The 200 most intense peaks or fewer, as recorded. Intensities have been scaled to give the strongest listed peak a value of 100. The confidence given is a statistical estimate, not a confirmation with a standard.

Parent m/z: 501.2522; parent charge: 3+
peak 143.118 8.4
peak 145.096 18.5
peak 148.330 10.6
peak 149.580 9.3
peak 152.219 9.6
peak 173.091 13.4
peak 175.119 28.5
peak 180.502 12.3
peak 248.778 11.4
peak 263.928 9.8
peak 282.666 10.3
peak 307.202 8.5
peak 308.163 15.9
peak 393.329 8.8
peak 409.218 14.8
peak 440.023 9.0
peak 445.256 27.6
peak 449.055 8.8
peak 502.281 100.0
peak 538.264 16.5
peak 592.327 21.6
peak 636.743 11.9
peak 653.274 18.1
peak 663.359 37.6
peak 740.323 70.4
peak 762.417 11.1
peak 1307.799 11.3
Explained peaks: y6 = 740.323, b6 = 663.359, y1 = 175.119, b4 = 445.256, b5 = 592.327, y4 = 538.264, y3 = 409.218, b7 = 762.417
Hits:
- PPHLFAVSDEAYR (99%)
Modifications: none | Precursor error: -0.9 ppm | Share of listed intensity explained: 43% | Backbone bonds with an ion: 7 of 12 | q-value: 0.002 | Precursor neutral mass: 1500.735 Da | Termini: one end was not made by the enzyme | Stretches of unproven order: P1-L4, S8-D9, A11-Y12

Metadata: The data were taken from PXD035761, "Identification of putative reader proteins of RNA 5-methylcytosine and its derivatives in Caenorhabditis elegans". organism=Caenorhabditis elegans. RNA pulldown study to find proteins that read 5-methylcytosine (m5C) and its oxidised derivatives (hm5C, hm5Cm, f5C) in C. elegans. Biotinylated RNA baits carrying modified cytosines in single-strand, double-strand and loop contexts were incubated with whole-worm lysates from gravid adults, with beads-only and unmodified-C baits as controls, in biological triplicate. The sample: material: whole worm lysate, RNA bait pulldown; time: gravid adult; medium: NGM plates with E. coli HB101. Enzyme used for proteolysis: trypsin. The spectra were recorded on Q Exactive. Fragment peaks have been charge-reduced to 1+ wherever their charge could be determined.